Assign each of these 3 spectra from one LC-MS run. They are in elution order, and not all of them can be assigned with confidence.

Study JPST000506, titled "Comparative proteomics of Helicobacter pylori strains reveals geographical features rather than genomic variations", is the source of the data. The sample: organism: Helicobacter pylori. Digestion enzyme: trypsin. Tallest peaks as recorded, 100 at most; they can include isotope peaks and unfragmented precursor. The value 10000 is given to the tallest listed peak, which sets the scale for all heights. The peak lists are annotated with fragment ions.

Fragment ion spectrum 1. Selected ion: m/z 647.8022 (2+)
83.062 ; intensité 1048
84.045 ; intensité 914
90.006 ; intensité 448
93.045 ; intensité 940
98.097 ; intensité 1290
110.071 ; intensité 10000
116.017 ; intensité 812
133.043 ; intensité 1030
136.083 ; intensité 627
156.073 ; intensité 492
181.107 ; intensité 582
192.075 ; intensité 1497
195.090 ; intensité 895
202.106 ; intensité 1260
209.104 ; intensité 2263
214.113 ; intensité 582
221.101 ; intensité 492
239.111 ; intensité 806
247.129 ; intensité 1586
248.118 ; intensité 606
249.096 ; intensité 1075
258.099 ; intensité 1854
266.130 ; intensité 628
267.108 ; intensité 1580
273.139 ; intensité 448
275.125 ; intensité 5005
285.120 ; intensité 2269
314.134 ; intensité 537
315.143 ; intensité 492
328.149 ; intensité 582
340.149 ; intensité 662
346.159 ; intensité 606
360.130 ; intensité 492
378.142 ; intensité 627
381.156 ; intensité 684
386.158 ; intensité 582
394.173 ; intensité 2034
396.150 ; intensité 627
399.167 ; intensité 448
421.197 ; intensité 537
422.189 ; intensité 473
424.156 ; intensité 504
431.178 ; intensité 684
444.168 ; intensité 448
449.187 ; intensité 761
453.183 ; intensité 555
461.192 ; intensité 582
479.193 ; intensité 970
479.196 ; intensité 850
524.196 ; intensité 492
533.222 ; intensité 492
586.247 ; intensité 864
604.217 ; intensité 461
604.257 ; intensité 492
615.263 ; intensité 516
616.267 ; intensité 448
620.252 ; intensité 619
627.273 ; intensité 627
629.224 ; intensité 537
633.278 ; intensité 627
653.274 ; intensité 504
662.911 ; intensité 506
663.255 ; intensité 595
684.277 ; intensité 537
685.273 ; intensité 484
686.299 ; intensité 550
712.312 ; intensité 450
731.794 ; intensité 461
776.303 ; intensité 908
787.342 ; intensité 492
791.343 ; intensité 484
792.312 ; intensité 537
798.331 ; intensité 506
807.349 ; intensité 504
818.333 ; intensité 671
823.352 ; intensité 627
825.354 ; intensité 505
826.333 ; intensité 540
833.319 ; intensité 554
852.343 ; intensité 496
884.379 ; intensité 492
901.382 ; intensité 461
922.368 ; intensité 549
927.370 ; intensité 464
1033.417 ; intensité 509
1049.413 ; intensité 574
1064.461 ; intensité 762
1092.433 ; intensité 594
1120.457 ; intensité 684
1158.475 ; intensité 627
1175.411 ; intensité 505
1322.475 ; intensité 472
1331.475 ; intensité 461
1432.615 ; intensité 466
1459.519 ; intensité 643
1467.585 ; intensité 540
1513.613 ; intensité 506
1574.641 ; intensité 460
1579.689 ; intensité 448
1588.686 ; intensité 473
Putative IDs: unassigned

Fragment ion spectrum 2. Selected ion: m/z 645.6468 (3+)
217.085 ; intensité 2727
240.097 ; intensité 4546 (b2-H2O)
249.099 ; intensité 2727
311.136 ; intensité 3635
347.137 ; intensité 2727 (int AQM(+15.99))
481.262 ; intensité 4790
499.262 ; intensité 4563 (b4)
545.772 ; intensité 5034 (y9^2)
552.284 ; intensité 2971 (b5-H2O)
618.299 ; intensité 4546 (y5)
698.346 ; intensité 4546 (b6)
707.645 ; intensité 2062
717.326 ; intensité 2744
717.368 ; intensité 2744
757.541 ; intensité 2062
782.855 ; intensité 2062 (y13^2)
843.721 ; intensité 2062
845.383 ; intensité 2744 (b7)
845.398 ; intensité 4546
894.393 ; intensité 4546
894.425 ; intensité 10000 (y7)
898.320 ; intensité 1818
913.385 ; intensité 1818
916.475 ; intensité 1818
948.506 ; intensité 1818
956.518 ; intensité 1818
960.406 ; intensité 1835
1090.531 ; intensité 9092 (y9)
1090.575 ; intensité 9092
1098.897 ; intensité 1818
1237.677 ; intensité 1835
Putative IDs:
- EQLQAQM(+15.99)PVFEDELNK, probability 90%
PTMs: oxidation on M7; Monoisotopic mass: 1933.9091 Da; Share of listed intensity explained: 48%; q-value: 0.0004

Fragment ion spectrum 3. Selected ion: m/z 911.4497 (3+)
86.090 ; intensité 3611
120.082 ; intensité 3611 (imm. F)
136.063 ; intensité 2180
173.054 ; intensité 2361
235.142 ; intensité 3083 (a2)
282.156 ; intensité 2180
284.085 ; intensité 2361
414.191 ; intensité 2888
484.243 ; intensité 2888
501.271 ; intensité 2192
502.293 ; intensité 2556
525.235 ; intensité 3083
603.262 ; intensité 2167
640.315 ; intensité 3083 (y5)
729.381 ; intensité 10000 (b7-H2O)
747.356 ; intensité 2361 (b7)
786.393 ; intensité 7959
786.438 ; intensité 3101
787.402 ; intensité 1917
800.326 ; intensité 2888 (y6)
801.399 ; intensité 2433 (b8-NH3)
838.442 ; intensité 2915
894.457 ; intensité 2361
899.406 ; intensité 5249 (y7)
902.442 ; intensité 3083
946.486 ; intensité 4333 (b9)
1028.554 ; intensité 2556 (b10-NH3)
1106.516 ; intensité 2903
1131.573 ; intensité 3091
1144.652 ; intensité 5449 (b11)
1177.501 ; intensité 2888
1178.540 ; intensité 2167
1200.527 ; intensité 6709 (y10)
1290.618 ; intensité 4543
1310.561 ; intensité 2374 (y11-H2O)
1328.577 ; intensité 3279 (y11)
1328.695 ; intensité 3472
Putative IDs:
- VYANEGIAQVVFLQGDEVC(+57.02)DQSYK, probability 90%
PTMs: carbamidomethylation on C19; Monoisotopic mass: 2731.2799 Da; Share of listed intensity explained: 45%; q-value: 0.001; Protein match: dCTP deaminase (dcd, A0A496JL16); Species: Helicobacter pylori